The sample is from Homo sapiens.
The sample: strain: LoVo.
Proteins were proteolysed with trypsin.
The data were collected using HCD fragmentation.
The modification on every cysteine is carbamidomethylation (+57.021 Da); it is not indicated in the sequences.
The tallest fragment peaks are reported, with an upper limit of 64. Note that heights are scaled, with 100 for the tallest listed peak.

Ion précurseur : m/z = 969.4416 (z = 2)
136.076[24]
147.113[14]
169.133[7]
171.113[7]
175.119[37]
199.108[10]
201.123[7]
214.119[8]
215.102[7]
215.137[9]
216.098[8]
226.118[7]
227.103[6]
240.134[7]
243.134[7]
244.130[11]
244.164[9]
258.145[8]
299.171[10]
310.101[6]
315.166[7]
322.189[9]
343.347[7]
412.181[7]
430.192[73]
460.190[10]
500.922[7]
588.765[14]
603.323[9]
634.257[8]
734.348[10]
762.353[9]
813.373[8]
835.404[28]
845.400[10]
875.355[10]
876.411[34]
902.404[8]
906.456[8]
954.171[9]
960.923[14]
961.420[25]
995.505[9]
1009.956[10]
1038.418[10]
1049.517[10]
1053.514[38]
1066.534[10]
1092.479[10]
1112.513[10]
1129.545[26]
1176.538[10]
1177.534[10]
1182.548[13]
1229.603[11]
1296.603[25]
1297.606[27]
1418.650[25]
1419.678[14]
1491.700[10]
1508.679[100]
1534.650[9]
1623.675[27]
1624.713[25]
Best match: GEKDPDNEFATMWIER, secure, 99%
Molecular formula: C84H124N22O29S
Theoretical neutral mass: 1936.8625 Da
Explained intensity: 50%
Bonds covered: 10 of 15
From protein: Dedicator of cytokinesis protein 5 (DOCK5, Q9H7D0)
Location: 1471-1486
Peak identities: 175.119: y1, 215.137: internal IE-CO, 240.134: internal EK-H2O, 243.134: internal IE, 244.130: internal KD, 258.145: internal EK, 315.166: b3, 412.181: b4-H2O, 430.192: b4, 603.323: y4, 835.404: y6, 876.411: y14++, 906.456: y7, 960.923: prec-NH3++, 961.420: prec-NH3++ isotope, 1053.514: y8, 1182.548: y9, 1296.603: y10, 1297.606: y10 isotope, 1508.679: y12